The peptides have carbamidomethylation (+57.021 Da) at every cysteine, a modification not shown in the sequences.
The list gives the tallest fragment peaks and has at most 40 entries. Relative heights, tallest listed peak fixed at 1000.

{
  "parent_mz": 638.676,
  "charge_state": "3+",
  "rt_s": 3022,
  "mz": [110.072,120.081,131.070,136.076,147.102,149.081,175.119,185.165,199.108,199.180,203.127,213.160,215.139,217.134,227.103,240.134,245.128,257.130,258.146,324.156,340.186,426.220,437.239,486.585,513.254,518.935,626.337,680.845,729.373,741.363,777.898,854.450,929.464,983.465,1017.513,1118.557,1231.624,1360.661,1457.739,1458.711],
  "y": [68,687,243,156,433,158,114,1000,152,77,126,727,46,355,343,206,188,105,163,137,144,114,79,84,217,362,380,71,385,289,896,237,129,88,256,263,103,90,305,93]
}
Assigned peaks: 175.119 [y1], 426.220 [y3], 513.254 [y4], 257.130 [y4++], 626.337 [y5], 741.363 [y6], 854.450 [y7], 1017.513 [y8], 1118.557 [y9], 680.845 [y11++], 1457.739 [y12], 729.373 [y12++], 777.898 [y13++], 518.935 [y13+++], 213.160 [b2], 185.165 [a2], 199.108 [internal-PE-CO], 215.139 [internal-LT], 217.134 [internal-FP-CO], 227.103 [internal-PE], 245.128 [internal-FP], 324.156 [internal-PPE], 340.186 [internal-PEL], 437.239 [internal-PPEL], 110.072 [imm. H], 120.081 [imm. F], 136.076 [imm. Y]
Peptide candidates:
#1 LVFPPELTYLDLSHNR, almost certain
Modifications: none; Formula: C89H136N22O25; Calculated monoisotopic mass: 1913.0047 Da; Share of listed intensity explained: 80%; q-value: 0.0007; Source protein: Polygalacturonase inhibitor 1 (FOR1, Q8GT95); Protein's organism: Oryza sativa; Observed mass: 1913.006 Da

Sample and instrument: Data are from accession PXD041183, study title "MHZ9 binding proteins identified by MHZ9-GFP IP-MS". Sample: Oryza sativa. Recorded for this sample: material: etiolated seedlings; treatment: ethylene; dose: 10 μL/L; time: 8 h ethylene, 2-day-old seedlings; extract: GFP-Trap immunoprecipitation. Digestion enzyme: trypsin. Data acquired on Q Exactive.